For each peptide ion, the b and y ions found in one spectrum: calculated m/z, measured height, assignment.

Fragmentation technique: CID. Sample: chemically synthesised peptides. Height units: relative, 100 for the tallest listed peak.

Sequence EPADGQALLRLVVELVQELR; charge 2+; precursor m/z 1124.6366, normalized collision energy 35
1. MZ: 417.246; intensity: 4; annotation: y3
2. MZ: 470.188; intensity: 3; annotation: b5
3. MZ: 526.280; intensity: 2; annotation: b10 2+
4. MZ: 545.304; intensity: 10; annotation: y4
5. MZ: 582.822; intensity: 5; annotation: b11 2+
6. MZ: 598.247; intensity: 1; annotation: b6
7. MZ: 599.364; intensity: 2; annotation: y10 2+
8. MZ: 632.356; intensity: 2; annotation: b12 2+
9. MZ: 644.373; intensity: 11; annotation: y5
10. MZ: 669.284; intensity: 3; annotation: b7
11. MZ: 677.414; intensity: 4; annotation: y11 2+
12. MZ: 681.891; intensity: 5; annotation: b13 2+
13. MZ: 733.956; intensity: 8; annotation: y12 2+
14. MZ: 746.412; intensity: 2; annotation: b14 2+
15. MZ: 757.457; intensity: 71; annotation: y6
16. MZ: 782.368; intensity: 6; annotation: b8
17. MZ: 790.498; intensity: 8; annotation: y13 2+
18. MZ: 802.954; intensity: 3; annotation: b15 2+
19. MZ: 826.017; intensity: 18; annotation: y14 2+
20. MZ: 852.488; intensity: 9; annotation: b16 2+
21. MZ: 886.499; intensity: 23; annotation: y7
22. MZ: 890.046; intensity: 7; annotation: y15 2+
23. MZ: 916.517; intensity: 3; annotation: b17 2+
24. MZ: 976.070; intensity: 100; annotation: y17 2+
25. MZ: 981.039; intensity: 3; annotation: b18 2+
26. MZ: 985.568; intensity: 32; annotation: y8
27. MZ: 1037.581; intensity: 4; annotation: b19 2+
28. MZ: 1051.553; intensity: 49; annotation: b10
29. MZ: 1084.636; intensity: 32; annotation: y9
30. MZ: 1164.637; intensity: 4; annotation: b11
31. MZ: 1197.720; intensity: 43; annotation: y10
32. MZ: 1263.706; intensity: 11; annotation: b12
33. MZ: 1353.821; intensity: 5; annotation: y11
34. MZ: 1362.774; intensity: 22; annotation: b13
35. MZ: 1466.905; intensity: 3; annotation: y12
36. MZ: 1491.817; intensity: 32; annotation: b14
37. MZ: 1579.989; intensity: 1; annotation: y13
38. MZ: 1604.901; intensity: 5; annotation: b15
39. MZ: 1651.026; intensity: 1; annotation: y14
40. MZ: 1703.969; intensity: 8; annotation: b16
41. MZ: 1779.085; intensity: 1; annotation: y15
42. MZ: 1832.028; intensity: 7; annotation: b17
43. MZ: 1836.107; intensity: 1; annotation: y16
44. MZ: 1951.134; intensity: 1; annotation: y17
45. MZ: 1961.070; intensity: 18; annotation: b18

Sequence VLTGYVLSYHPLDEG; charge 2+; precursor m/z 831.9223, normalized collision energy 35
1. MZ: 314.207; intensity: 1; annotation: b3
2. MZ: 320.109; intensity: 2; annotation: y3
3. MZ: 371.229; intensity: 1; annotation: b4
4. MZ: 433.193; intensity: 1; annotation: y4
5. MZ: 459.204; intensity: 1; annotation: y8 2+
6. MZ: 530.246; intensity: 29; annotation: y5
7. MZ: 534.292; intensity: 11; annotation: b5
8. MZ: 565.280; intensity: 1; annotation: y10 2+
9. MZ: 567.303; intensity: 1; annotation: b10 2+
10. MZ: 633.361; intensity: 23; annotation: b6
11. MZ: 646.812; intensity: 1; annotation: y11 2+
12. MZ: 667.305; intensity: 24; annotation: y6
13. MZ: 672.372; intensity: 1; annotation: b12 2+
14. MZ: 675.322; intensity: 1; annotation: y12 2+
15. MZ: 725.846; intensity: 14; annotation: y13 2+
16. MZ: 746.445; intensity: 36; annotation: b7
17. MZ: 782.388; intensity: 5; annotation: y14 2+
18. MZ: 794.406; intensity: 28; annotation: b14 2+
19. MZ: 830.368; intensity: 1; annotation: y7
20. MZ: 833.477; intensity: 1; annotation: b8
21. MZ: 917.400; intensity: 100; annotation: y8
22. MZ: 996.540; intensity: 9; annotation: b9
23. MZ: 1030.484; intensity: 58; annotation: y9
24. MZ: 1129.552; intensity: 28; annotation: y10
25. MZ: 1133.599; intensity: 20; annotation: b10
26. MZ: 1230.652; intensity: 1; annotation: b11
27. MZ: 1292.616; intensity: 5; annotation: y11
28. MZ: 1343.736; intensity: 4; annotation: b12
29. MZ: 1349.637; intensity: 9; annotation: y12
30. MZ: 1450.685; intensity: 11; annotation: y13
31. MZ: 1458.763; intensity: 3; annotation: b13
32. MZ: 1563.769; intensity: 1; annotation: y14

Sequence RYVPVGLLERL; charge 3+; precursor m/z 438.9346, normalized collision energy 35
1. MZ: 132.102; intensity: 4; annotation: y1
2. MZ: 160.589; intensity: 1; annotation: b2 2+
3. MZ: 209.126; intensity: 1; annotation: y3 2+
4. MZ: 210.124; intensity: 1; annotation: b3 2+
5. MZ: 258.650; intensity: 18; annotation: b4 2+
6. MZ: 265.668; intensity: 19; annotation: y4 2+
7. MZ: 288.203; intensity: 6; annotation: y2
8. MZ: 308.184; intensity: 11; annotation: b5 2+
9. MZ: 322.211; intensity: 9; annotation: y5 2+
10. MZ: 336.695; intensity: 13; annotation: b6 2+
11. MZ: 350.721; intensity: 35; annotation: y6 2+
12. MZ: 393.237; intensity: 100; annotation: b7 2+
13. MZ: 400.255; intensity: 14; annotation: y7 2+
14. MZ: 417.246; intensity: 87; annotation: y3
15. MZ: 419.240; intensity: 15; annotation: b3
16. MZ: 448.782; intensity: 6; annotation: y8 2+
17. MZ: 449.779; intensity: 68; annotation: b8 2+
18. MZ: 498.316; intensity: 1; annotation: y9 2+
19. MZ: 514.300; intensity: 10; annotation: b9 2+
20. MZ: 516.293; intensity: 1; annotation: b4
21. MZ: 530.330; intensity: 71; annotation: y4
22. MZ: 592.351; intensity: 31; annotation: b10 2+
23. MZ: 615.361; intensity: 20; annotation: b5
24. MZ: 643.414; intensity: 3; annotation: y5
25. MZ: 672.383; intensity: 31; annotation: b6
26. MZ: 700.435; intensity: 22; annotation: y6
27. MZ: 785.467; intensity: 26; annotation: b7
28. MZ: 799.504; intensity: 2; annotation: y7

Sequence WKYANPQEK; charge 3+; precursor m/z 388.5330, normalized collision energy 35
1. MZ: 147.113; intensity: 3; annotation: y1
2. MZ: 158.094; intensity: 4; annotation: b2 2+
3. MZ: 202.611; intensity: 1; annotation: y3 2+
4. MZ: 251.137; intensity: 93; annotation: y4 2+
5. MZ: 275.145; intensity: 1; annotation: b4 2+
6. MZ: 276.155; intensity: 4; annotation: y2
7. MZ: 308.158; intensity: 5; annotation: y5 2+
8. MZ: 315.182; intensity: 16; annotation: b2
9. MZ: 332.166; intensity: 11; annotation: b5 2+
10. MZ: 343.677; intensity: 1; annotation: y6 2+
11. MZ: 380.692; intensity: 3; annotation: b6 2+
12. MZ: 404.214; intensity: 4; annotation: y3
13. MZ: 425.209; intensity: 2; annotation: y7 2+
14. MZ: 444.722; intensity: 1; annotation: b7 2+
15. MZ: 478.245; intensity: 1; annotation: b3
16. MZ: 489.256; intensity: 37; annotation: y8 2+
17. MZ: 501.267; intensity: 100; annotation: y4
18. MZ: 509.243; intensity: 5; annotation: b8 2+
19. MZ: 549.282; intensity: 8; annotation: b4
20. MZ: 615.310; intensity: 2; annotation: y5
21. MZ: 663.325; intensity: 8; annotation: b5
22. MZ: 686.347; intensity: 1; annotation: y6
23. MZ: 760.378; intensity: 1; annotation: b6
24. MZ: 849.410; intensity: 1; annotation: y7
25. MZ: 888.436; intensity: 1; annotation: b7

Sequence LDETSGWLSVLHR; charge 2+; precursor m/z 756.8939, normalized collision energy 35
1. MZ: 229.118; intensity: 3; annotation: b2
2. MZ: 312.178; intensity: 20; annotation: y2
3. MZ: 358.161; intensity: 4; annotation: b3
4. MZ: 362.727; intensity: 1; annotation: y6 2+
5. MZ: 425.262; intensity: 43; annotation: y3
6. MZ: 459.209; intensity: 6; annotation: b4
7. MZ: 484.277; intensity: 4; annotation: y8 2+
8. MZ: 524.330; intensity: 25; annotation: y4
9. MZ: 527.793; intensity: 8; annotation: y9 2+
10. MZ: 546.241; intensity: 3; annotation: b5
11. MZ: 578.317; intensity: 25; annotation: y10 2+
12. MZ: 603.262; intensity: 3; annotation: b6
13. MZ: 611.362; intensity: 100; annotation: y5
14. MZ: 642.838; intensity: 77; annotation: y11 2+
15. MZ: 700.352; intensity: 20; annotation: y12 2+
16. MZ: 724.446; intensity: 89; annotation: y6
17. MZ: 789.341; intensity: 15; annotation: b7
18. MZ: 902.425; intensity: 14; annotation: b8
19. MZ: 910.526; intensity: 35; annotation: y7
20. MZ: 967.547; intensity: 61; annotation: y8
21. MZ: 989.457; intensity: 5; annotation: b9
22. MZ: 1054.579; intensity: 47; annotation: y9
23. MZ: 1088.526; intensity: 7; annotation: b10
24. MZ: 1155.627; intensity: 17; annotation: y10
25. MZ: 1201.610; intensity: 4; annotation: b11
26. MZ: 1284.670; intensity: 3; annotation: y11
27. MZ: 1338.669; intensity: 19; annotation: b12
28. MZ: 1399.696; intensity: 1; annotation: y12

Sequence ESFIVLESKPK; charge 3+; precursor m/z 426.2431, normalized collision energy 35
1. MZ: 147.113; intensity: 1; annotation: y1
2. MZ: 186.634; intensity: 1; annotation: y3 2+
3. MZ: 217.082; intensity: 1; annotation: b2
4. MZ: 230.150; intensity: 1; annotation: y4 2+
5. MZ: 244.166; intensity: 3; annotation: y2
6. MZ: 294.671; intensity: 7; annotation: y5 2+
7. MZ: 351.213; intensity: 59; annotation: y6 2+
8. MZ: 364.150; intensity: 1; annotation: b3
9. MZ: 372.261; intensity: 1; annotation: y3
10. MZ: 400.747; intensity: 100; annotation: y7 2+
11. MZ: 457.289; intensity: 14; annotation: y8 2+
12. MZ: 459.293; intensity: 34; annotation: y4
13. MZ: 477.234; intensity: 1; annotation: b4
14. MZ: 517.282; intensity: 2; annotation: b9 2+
15. MZ: 530.824; intensity: 8; annotation: y9 2+
16. MZ: 565.808; intensity: 1; annotation: b10 2+
17. MZ: 574.340; intensity: 1; annotation: y10 2+
18. MZ: 576.303; intensity: 1; annotation: b5
19. MZ: 588.335; intensity: 2; annotation: y5
20. MZ: 689.387; intensity: 1; annotation: b6
21. MZ: 701.419; intensity: 1; annotation: y6
22. MZ: 800.488; intensity: 1; annotation: y7
23. MZ: 818.429; intensity: 1; annotation: b7
24. MZ: 1033.556; intensity: 1; annotation: b9

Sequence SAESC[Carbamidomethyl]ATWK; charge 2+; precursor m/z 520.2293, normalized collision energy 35
1. MZ: 147.113; intensity: 1; annotation: y1
2. MZ: 159.076; intensity: 22; annotation: b2
3. MZ: 253.142; intensity: 1; annotation: y4 2+
4. MZ: 288.119; intensity: 21; annotation: b3
5. MZ: 333.157; intensity: 37; annotation: y5 2+
6. MZ: 333.192; intensity: 37; annotation: y2
7. MZ: 375.151; intensity: 9; annotation: b4
8. MZ: 376.673; intensity: 1; annotation: y6 2+
9. MZ: 434.240; intensity: 30; annotation: y3
10. MZ: 441.195; intensity: 47; annotation: y7 2+
11. MZ: 476.713; intensity: 5; annotation: y8 2+
12. MZ: 505.277; intensity: 20; annotation: y4
13. MZ: 535.182; intensity: 3; annotation: b5
14. MZ: 606.219; intensity: 9; annotation: b6
15. MZ: 665.308; intensity: 26; annotation: y5
16. MZ: 707.266; intensity: 13; annotation: b7
17. MZ: 752.340; intensity: 92; annotation: y6
18. MZ: 881.382; intensity: 100; annotation: y7
19. MZ: 893.346; intensity: 16; annotation: b8
20. MZ: 952.419; intensity: 1; annotation: y8

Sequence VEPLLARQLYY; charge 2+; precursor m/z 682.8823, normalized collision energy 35
1. MZ: 229.118; intensity: 2; annotation: b2
2. MZ: 326.171; intensity: 1; annotation: b3
3. MZ: 345.145; intensity: 24; annotation: y2
4. MZ: 390.242; intensity: 1; annotation: b7 2+
5. MZ: 407.216; intensity: 1; annotation: y6 2+
6. MZ: 439.255; intensity: 1; annotation: b4
7. MZ: 454.272; intensity: 3; annotation: b8 2+
8. MZ: 458.229; intensity: 1; annotation: y3
9. MZ: 510.814; intensity: 18; annotation: b9 2+
10. MZ: 520.300; intensity: 1; annotation: y8 2+
11. MZ: 552.339; intensity: 5; annotation: b5
12. MZ: 568.827; intensity: 73; annotation: y9 2+
13. MZ: 586.287; intensity: 2; annotation: y4
14. MZ: 592.345; intensity: 100; annotation: b10 2+
15. MZ: 623.376; intensity: 4; annotation: b6
16. MZ: 633.348; intensity: 1; annotation: y10 2+
17. MZ: 742.388; intensity: 5; annotation: y5
18. MZ: 779.477; intensity: 4; annotation: b7
19. MZ: 813.425; intensity: 9; annotation: y6
20. MZ: 907.536; intensity: 5; annotation: b8
21. MZ: 926.509; intensity: 4; annotation: y7
22. MZ: 1020.620; intensity: 41; annotation: b9
23. MZ: 1039.594; intensity: 1; annotation: y8
24. MZ: 1136.646; intensity: 9; annotation: y9
25. MZ: 1183.683; intensity: 4; annotation: b10

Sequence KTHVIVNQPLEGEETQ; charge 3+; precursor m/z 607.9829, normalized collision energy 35
1. MZ: 184.108; intensity: 1; annotation: b3 2+
2. MZ: 230.150; intensity: 1; annotation: b2
3. MZ: 233.642; intensity: 1; annotation: b4 2+
4. MZ: 248.124; intensity: 5; annotation: y2
5. MZ: 290.184; intensity: 1; annotation: b5 2+
6. MZ: 339.719; intensity: 2; annotation: b6 2+
7. MZ: 367.209; intensity: 1; annotation: b3
8. MZ: 377.167; intensity: 1; annotation: y3
9. MZ: 396.740; intensity: 2; annotation: b7 2+
10. MZ: 460.769; intensity: 35; annotation: b8 2+
11. MZ: 466.277; intensity: 2; annotation: b4
12. MZ: 506.209; intensity: 1; annotation: y4
13. MZ: 509.296; intensity: 2; annotation: b9 2+
14. MZ: 563.231; intensity: 6; annotation: y5
15. MZ: 565.838; intensity: 13; annotation: b10 2+
16. MZ: 579.361; intensity: 4; annotation: b5
17. MZ: 630.359; intensity: 19; annotation: b11 2+
18. MZ: 658.870; intensity: 1; annotation: b12 2+
19. MZ: 678.430; intensity: 2; annotation: b6
20. MZ: 692.273; intensity: 3; annotation: y6
21. MZ: 723.391; intensity: 9; annotation: b13 2+
22. MZ: 787.912; intensity: 41; annotation: b14 2+
23. MZ: 792.473; intensity: 1; annotation: b7
24. MZ: 805.357; intensity: 1; annotation: y7
25. MZ: 838.436; intensity: 100; annotation: b15 2+
26. MZ: 902.410; intensity: 9; annotation: y8
27. MZ: 920.531; intensity: 4; annotation: b8
28. MZ: 1030.469; intensity: 1; annotation: y9
29. MZ: 1130.668; intensity: 1; annotation: b10
30. MZ: 1144.512; intensity: 1; annotation: y10
31. MZ: 1243.580; intensity: 1; annotation: y11
32. MZ: 1259.711; intensity: 1; annotation: b11
33. MZ: 1356.664; intensity: 1; annotation: y12

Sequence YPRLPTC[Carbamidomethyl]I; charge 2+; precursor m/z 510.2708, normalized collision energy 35
1. MZ: 261.123; intensity: 3; annotation: b2
2. MZ: 292.133; intensity: 26; annotation: y2
3. MZ: 314.184; intensity: 1; annotation: b5 2+
4. MZ: 364.708; intensity: 6; annotation: b6 2+
5. MZ: 380.213; intensity: 1; annotation: y6 2+
6. MZ: 393.180; intensity: 3; annotation: y3
7. MZ: 417.224; intensity: 8; annotation: b3
8. MZ: 428.739; intensity: 31; annotation: y7 2+
9. MZ: 444.723; intensity: 100; annotation: b7 2+
10. MZ: 490.233; intensity: 25; annotation: y4
11. MZ: 530.309; intensity: 28; annotation: b4
12. MZ: 603.317; intensity: 8; annotation: y5
13. MZ: 627.361; intensity: 4; annotation: b5
14. MZ: 728.409; intensity: 31; annotation: b6
15. MZ: 759.418; intensity: 14; annotation: y6
16. MZ: 856.471; intensity: 8; annotation: y7
17. MZ: 888.440; intensity: 17; annotation: b7

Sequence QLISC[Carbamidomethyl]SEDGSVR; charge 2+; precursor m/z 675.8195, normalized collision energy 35
1. MZ: 242.150; intensity: 8; annotation: b2
2. MZ: 274.187; intensity: 7; annotation: y2
3. MZ: 355.234; intensity: 19; annotation: b3
4. MZ: 361.219; intensity: 5; annotation: y3
5. MZ: 375.175; intensity: 1; annotation: y7 2+
6. MZ: 418.241; intensity: 24; annotation: y4
7. MZ: 442.266; intensity: 4; annotation: b4
8. MZ: 455.190; intensity: 6; annotation: y8 2+
9. MZ: 498.706; intensity: 35; annotation: y9 2+
10. MZ: 533.268; intensity: 22; annotation: y5
11. MZ: 555.248; intensity: 25; annotation: y10 2+
12. MZ: 602.297; intensity: 5; annotation: b5
13. MZ: 611.790; intensity: 35; annotation: y11 2+
14. MZ: 662.310; intensity: 13; annotation: y6
15. MZ: 689.329; intensity: 2; annotation: b6
16. MZ: 749.342; intensity: 53; annotation: y7
17. MZ: 818.371; intensity: 2; annotation: b7
18. MZ: 909.373; intensity: 33; annotation: y8
19. MZ: 933.398; intensity: 5; annotation: b8
20. MZ: 990.420; intensity: 1; annotation: b9
21. MZ: 996.405; intensity: 100; annotation: y9
22. MZ: 1077.452; intensity: 2; annotation: b10
23. MZ: 1109.489; intensity: 37; annotation: y10
24. MZ: 1176.520; intensity: 3; annotation: b11
25. MZ: 1222.573; intensity: 1; annotation: y11

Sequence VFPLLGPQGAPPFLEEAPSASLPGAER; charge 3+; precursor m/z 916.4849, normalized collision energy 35
1. MZ: 304.162; intensity: 2; annotation: y2
2. MZ: 344.197; intensity: 3; annotation: b3
3. MZ: 365.198; intensity: 1; annotation: y7 2+
4. MZ: 375.199; intensity: 2; annotation: y3
5. MZ: 432.220; intensity: 3; annotation: y4
6. MZ: 444.233; intensity: 4; annotation: y9 2+
7. MZ: 457.281; intensity: 8; annotation: b4
8. MZ: 492.759; intensity: 40; annotation: y10 2+
9. MZ: 528.278; intensity: 6; annotation: y11 2+
10. MZ: 529.273; intensity: 64; annotation: y5
11. MZ: 570.365; intensity: 19; annotation: b5
12. MZ: 592.799; intensity: 2; annotation: y12 2+
13. MZ: 627.386; intensity: 8; annotation: b6
14. MZ: 642.357; intensity: 12; annotation: y6
15. MZ: 657.320; intensity: 3; annotation: y13 2+
16. MZ: 724.439; intensity: 2; annotation: b7
17. MZ: 729.389; intensity: 35; annotation: y7
18. MZ: 787.396; intensity: 4; annotation: y15 2+
19. MZ: 800.426; intensity: 10; annotation: y8
20. MZ: 852.498; intensity: 10; annotation: b8
21. MZ: 884.449; intensity: 80; annotation: y17 2+
22. MZ: 887.458; intensity: 10; annotation: y9
23. MZ: 909.519; intensity: 2; annotation: b9
24. MZ: 948.479; intensity: 4; annotation: y19 2+
25. MZ: 980.556; intensity: 76; annotation: b10
26. MZ: 984.511; intensity: 100; annotation: y10
27. MZ: 1012.508; intensity: 2; annotation: y20 2+
28. MZ: 1055.548; intensity: 10; annotation: y11
29. MZ: 1061.034; intensity: 5; annotation: y21 2+
30. MZ: 1077.609; intensity: 3; annotation: b11
31. MZ: 1089.545; intensity: 14; annotation: y22 2+
32. MZ: 1174.662; intensity: 1; annotation: b12
33. MZ: 1184.591; intensity: 1; annotation: y12
34. MZ: 1202.629; intensity: 2; annotation: y24 2+
35. MZ: 1251.155; intensity: 2; annotation: y25 2+
36. MZ: 1313.633; intensity: 3; annotation: y13
37. MZ: 1321.730; intensity: 5; annotation: b13
38. MZ: 1324.690; intensity: 1; annotation: y26 2+
39. MZ: 1426.717; intensity: 1; annotation: y14
40. MZ: 1434.814; intensity: 6; annotation: b14
41. MZ: 1563.857; intensity: 2; annotation: b15
42. MZ: 1573.786; intensity: 1; annotation: y15
43. MZ: 1670.838; intensity: 1; annotation: y16
44. MZ: 1692.900; intensity: 2; annotation: b16
45. MZ: 1763.937; intensity: 16; annotation: b17
46. MZ: 1767.891; intensity: 1; annotation: y17

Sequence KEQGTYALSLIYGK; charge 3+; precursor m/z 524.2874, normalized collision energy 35
1. MZ: 147.113; intensity: 1; annotation: y1
2. MZ: 184.102; intensity: 1; annotation: y3 2+
3. MZ: 204.134; intensity: 8; annotation: y2
4. MZ: 222.116; intensity: 1; annotation: b4 2+
5. MZ: 258.145; intensity: 1; annotation: b2
6. MZ: 272.640; intensity: 1; annotation: b5 2+
7. MZ: 297.186; intensity: 3; annotation: y5 2+
8. MZ: 340.703; intensity: 17; annotation: y6 2+
9. MZ: 354.172; intensity: 2; annotation: b6 2+
10. MZ: 367.198; intensity: 43; annotation: y3
11. MZ: 386.203; intensity: 1; annotation: b3
12. MZ: 389.690; intensity: 33; annotation: b7 2+
13. MZ: 397.245; intensity: 14; annotation: y7 2+
14. MZ: 432.763; intensity: 13; annotation: y8 2+
15. MZ: 443.225; intensity: 1; annotation: b4
16. MZ: 446.232; intensity: 76; annotation: b8 2+
17. MZ: 480.282; intensity: 100; annotation: y4
18. MZ: 489.748; intensity: 29; annotation: b9 2+
19. MZ: 514.295; intensity: 8; annotation: y9 2+
20. MZ: 544.273; intensity: 9; annotation: b5
21. MZ: 546.290; intensity: 45; annotation: b10 2+
22. MZ: 564.819; intensity: 1; annotation: y10 2+
23. MZ: 593.329; intensity: 49; annotation: y11 2+
24. MZ: 593.366; intensity: 49; annotation: y5
25. MZ: 602.832; intensity: 30; annotation: b11 2+
26. MZ: 657.359; intensity: 1; annotation: y12 2+
27. MZ: 680.398; intensity: 91; annotation: y6
28. MZ: 684.364; intensity: 30; annotation: b12 2+
29. MZ: 707.336; intensity: 18; annotation: b6
30. MZ: 712.875; intensity: 7; annotation: b13 2+
31. MZ: 721.880; intensity: 1; annotation: y13 2+
32. MZ: 778.373; intensity: 35; annotation: b7
33. MZ: 793.482; intensity: 23; annotation: y7
34. MZ: 864.519; intensity: 4; annotation: y8
35. MZ: 891.457; intensity: 12; annotation: b8
36. MZ: 978.489; intensity: 4; annotation: b9
37. MZ: 1027.582; intensity: 1; annotation: y9
38. MZ: 1091.573; intensity: 3; annotation: b10
39. MZ: 1128.630; intensity: 1; annotation: y10
40. MZ: 1185.651; intensity: 1; annotation: y11
41. MZ: 1204.657; intensity: 1; annotation: b11